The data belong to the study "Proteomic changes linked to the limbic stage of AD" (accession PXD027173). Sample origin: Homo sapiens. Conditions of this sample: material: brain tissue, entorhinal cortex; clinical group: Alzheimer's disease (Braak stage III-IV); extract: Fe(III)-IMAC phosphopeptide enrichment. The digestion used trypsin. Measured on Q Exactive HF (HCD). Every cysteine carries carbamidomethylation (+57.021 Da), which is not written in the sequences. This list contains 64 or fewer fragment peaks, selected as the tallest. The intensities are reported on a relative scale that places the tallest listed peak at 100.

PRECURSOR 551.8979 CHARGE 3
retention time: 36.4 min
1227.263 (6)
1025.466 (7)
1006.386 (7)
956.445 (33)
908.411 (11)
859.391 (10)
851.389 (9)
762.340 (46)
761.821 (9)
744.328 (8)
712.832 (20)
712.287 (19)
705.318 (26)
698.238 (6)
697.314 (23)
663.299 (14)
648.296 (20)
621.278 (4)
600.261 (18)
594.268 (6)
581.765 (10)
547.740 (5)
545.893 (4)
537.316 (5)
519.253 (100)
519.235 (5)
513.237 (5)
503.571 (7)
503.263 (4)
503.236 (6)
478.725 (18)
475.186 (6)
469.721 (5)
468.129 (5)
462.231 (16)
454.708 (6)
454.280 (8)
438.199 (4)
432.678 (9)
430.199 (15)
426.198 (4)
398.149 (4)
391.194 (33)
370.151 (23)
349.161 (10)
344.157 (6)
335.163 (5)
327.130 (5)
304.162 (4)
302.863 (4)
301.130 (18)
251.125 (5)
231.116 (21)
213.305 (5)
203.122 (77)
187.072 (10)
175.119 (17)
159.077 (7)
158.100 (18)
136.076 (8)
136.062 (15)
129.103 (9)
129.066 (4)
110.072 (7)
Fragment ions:
175.12	y1
304.16	y2
391.19	y3
462.23	y4
519.25	y5
648.30	y6
705.32	y7
762.34	y8
859.39	y9
430.20	y9++
956.45	y10
478.73	y10++
712.29	y13++
761.82	y14++
231.12	b2
698.24	b5
398.15	b6++
475.19	b8++
1006.39	b9
251.13	y5-H2O++
344.16	y7-H2O++
744.33	y8-H2O
469.72	y10-H2O++
1025.47	y11-H3PO4
581.77	y12-H3PO4++
663.30	y13-H3PO4++
712.83	y14-H3PO4++
600.26	b5-H3PO4
697.31	b6-H3PO4
349.16	b6-H3PO4++
851.39	b8-H3PO4
426.20	b8-H3PO4++
908.41	b9-H3PO4
454.71	b9-H3PO4++
547.74	b11-H3PO4++
203.12	a2
519.24	precursor-H3PO4+++
545.89	precursor-H2O+++
129.07	internal-GA
159.08	internal-AS
187.07	internal-GE
301.13	internal-YH
438.20	internal-PPGGE
468.13	internal-YHS(ph)
110.07	immonium H
136.08	immonium Y
Hits:
1. MVYHS(ph)PPGGEGASER - 99%
Calculated mass: 1652.6654 Da
Precursor mass error: +3.9 ppm
Intensity explained: 84%
Bond coverage: 12 of 14
Taxon: Homo sapiens
Precursor neutral mass: 1652.672 Da
Order not shown by the fragments: Y3-S5